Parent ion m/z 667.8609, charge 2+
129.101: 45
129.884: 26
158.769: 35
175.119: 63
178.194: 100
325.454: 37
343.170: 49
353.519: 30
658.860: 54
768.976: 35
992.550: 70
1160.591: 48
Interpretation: EGRPPEPTPAKR - low
Labelled peaks:
| m/z | ion |
|---|---|
| 175.119 | y1 |
| 992.550 | y9 |
| 343.170 | b3 |
| 1160.591 | b11 |
| 658.860 | precursor-H2O 2+ |

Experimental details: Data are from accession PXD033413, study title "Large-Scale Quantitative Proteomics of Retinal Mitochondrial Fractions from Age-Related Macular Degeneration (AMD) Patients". Organism(s): Homo sapiens. Sample conditions: material: retinal pigment epithelium, organelle-enriched fraction; clinical group: early AMD (Minnesota Grading System stage 2). Digestion of the proteins employed trypsin. These spectra were measured on Orbitrap Fusion Lumos.